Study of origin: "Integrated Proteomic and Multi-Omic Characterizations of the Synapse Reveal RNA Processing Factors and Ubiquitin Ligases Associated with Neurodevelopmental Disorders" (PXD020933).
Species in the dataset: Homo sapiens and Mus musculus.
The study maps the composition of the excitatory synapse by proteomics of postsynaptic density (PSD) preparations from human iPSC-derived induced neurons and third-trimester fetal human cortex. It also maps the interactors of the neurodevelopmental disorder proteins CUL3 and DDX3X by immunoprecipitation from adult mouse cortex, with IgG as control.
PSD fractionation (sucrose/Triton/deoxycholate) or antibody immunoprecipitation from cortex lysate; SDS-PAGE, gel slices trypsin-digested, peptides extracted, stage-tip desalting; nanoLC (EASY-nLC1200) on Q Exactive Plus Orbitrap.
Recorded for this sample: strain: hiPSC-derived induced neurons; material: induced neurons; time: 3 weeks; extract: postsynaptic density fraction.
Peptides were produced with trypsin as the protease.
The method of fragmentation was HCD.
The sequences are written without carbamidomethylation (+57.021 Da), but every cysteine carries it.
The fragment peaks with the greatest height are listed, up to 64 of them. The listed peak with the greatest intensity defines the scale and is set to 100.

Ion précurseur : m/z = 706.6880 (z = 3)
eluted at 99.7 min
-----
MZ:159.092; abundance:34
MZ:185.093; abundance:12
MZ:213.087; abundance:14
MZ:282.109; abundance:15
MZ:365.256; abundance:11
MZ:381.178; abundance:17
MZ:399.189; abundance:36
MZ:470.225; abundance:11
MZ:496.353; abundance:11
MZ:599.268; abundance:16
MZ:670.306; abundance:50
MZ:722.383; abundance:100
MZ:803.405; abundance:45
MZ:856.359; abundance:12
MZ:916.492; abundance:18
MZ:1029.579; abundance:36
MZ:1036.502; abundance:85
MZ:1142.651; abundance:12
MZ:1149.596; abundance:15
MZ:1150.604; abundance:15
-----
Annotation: {"y6": 722.383, "y9 +GQE": 1036.502, "y10 +L": 1149.596, "b2 +[Delta:H(2)C(2)]-DA": 213.087, "b4 +SV": 399.189, "b5 +A": 470.225, "b6 +E": 599.268, "b7 +A": 670.306, "b3-H2O": 282.109, "b4-H2O": 381.178, "a2": 185.093, "imm(W)": 159.092, "y10 iso1": 1150.604}
Possible identities:
  [Delta:H(2)C(2)]-DASVAEAWLLGQEPYLSSR	40%